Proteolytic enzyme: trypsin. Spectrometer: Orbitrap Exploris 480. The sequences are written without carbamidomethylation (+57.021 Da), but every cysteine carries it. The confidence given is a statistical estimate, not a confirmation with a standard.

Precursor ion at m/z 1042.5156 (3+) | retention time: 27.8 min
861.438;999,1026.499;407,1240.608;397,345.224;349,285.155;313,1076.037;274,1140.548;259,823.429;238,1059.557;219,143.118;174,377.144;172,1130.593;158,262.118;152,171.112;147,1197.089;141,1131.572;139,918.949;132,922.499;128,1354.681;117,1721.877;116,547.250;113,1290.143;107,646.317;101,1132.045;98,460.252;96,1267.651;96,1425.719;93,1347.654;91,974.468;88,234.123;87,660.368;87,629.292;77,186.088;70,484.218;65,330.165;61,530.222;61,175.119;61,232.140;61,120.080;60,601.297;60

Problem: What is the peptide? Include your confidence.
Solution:
- GLNFDVSLEVSQDPAQASHAHVYTVDLGR, secure, 99%

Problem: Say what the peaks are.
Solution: 175.119 y1; 232.140 y2; 345.224 y3; 460.252 y4; 660.368 y6; 823.429 y7; 922.499 y8; 1059.557 y9; 1130.593 y10; 1267.651 y11; 1354.681 y12; 1425.719 y13; 1721.877 y16; 861.438 y16++; 918.949 y17++; 1026.499 y19++; 1076.037 y20++; 1140.548 y21++; 1197.089 y22++; 1240.608 y23++; 1290.143 y24++; 1347.654 y25++; 171.112 b2; 285.155 b3; 547.250 b5; 646.317 b6; 974.468 y18-NH3++; 1132.045 y21-NH3++; 530.222 b5-NH3; 629.292 b6-NH3; 143.118 a2; 234.123 int(NF-CO); 262.118 int(NF); 330.165 int(SLE); 377.144 int(NFD); 120.080 F immonium

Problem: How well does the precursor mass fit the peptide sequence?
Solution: The m/z calculates to 1042.5144, so the error is +1.1 ppm.

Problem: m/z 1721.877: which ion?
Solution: m/z 1721.877 is identified as y16, representing the last 16 residues (PAQASHAHVYTVDLGR), charge 1+.

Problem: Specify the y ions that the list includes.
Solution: y1, y2, y3, y4, y6, y7, y8, y9, y10, y11, y12, y13, y16, y17, y19, y20, y21, y22, y23, y24 and y25.

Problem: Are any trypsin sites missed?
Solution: No.